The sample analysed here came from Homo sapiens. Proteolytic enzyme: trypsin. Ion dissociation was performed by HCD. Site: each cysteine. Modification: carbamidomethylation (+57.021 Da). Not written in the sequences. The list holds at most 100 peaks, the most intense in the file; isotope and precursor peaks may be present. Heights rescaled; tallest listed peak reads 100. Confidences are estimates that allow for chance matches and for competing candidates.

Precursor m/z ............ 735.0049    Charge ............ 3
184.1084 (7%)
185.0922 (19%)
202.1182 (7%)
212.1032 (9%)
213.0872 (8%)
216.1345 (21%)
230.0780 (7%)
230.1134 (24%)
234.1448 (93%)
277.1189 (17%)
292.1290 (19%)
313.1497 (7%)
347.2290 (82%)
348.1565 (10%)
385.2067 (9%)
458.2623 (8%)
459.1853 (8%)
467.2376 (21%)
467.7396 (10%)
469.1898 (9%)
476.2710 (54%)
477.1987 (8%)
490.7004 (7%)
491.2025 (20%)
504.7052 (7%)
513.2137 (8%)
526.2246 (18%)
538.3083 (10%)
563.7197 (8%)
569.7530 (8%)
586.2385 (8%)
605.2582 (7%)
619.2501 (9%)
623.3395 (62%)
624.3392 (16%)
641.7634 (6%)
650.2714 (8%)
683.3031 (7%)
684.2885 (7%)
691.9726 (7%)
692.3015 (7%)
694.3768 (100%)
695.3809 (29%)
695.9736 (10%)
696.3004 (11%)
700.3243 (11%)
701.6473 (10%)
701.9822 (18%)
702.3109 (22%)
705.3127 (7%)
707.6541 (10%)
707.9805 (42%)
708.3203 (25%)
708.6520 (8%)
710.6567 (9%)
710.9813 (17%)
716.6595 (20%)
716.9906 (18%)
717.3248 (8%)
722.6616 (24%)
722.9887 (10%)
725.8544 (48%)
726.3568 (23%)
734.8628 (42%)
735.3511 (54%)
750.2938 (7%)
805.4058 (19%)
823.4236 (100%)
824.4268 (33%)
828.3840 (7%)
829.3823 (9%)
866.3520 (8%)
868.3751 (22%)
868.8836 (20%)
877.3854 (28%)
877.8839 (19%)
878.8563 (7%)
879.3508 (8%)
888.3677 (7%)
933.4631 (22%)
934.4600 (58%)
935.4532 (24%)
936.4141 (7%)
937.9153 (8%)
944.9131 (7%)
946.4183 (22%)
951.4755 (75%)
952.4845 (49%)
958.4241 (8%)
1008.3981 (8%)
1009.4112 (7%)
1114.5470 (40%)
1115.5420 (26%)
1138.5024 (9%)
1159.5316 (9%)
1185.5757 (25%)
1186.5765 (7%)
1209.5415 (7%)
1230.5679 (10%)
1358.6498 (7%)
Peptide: (+43.01)-Q(+0.98)TTVSNSQQAYQEAFEISK [0.40]; else (+43.01)-QTTVSN(+0.98)SQQAYQEAFEISK [0.25]; else (+43.01)-QTTVSNSQ(+0.98)QAYQEAFEISK [0.10]; else (+43.01)-QTTVSNSQQ(+0.98)AYQEAFEISK [0.10]
These differ only in where the modification sits.
Neutral mass: 2201.993 Da
Fragment ions for the leading candidate: [(694.3768, "y6"), (823.4236, "y7"), (234.1448, "y2"), (347.2290, "y3"), (951.4755, "y8"), (623.3395, "y5"), (934.4600, "y8-NH3"), (476.2710, "y4"), (952.4845, "y8 13C"), (1114.5470, "y9"), (824.4268, "y7 13C"), (695.3809, "y6 13C"), (1115.5420, "y9 13C"), (1185.5757, "y10"), (933.4631, "y8-H2O"), (467.2376, "y8-H2O(2+)"), (216.1345, "y2-H2O"), (292.1290, "internal YQ"), (805.4058, "y7-H2O"), (277.1189, "internal FE"), (624.3392, "y5 13C"), (348.1565, "internal EAF"), (467.7396, "y8-H2O(2+) 13C"), (477.1987, "internal EAFE"), (458.2623, "y4-H2O"), (1186.5765, "y10 13C")]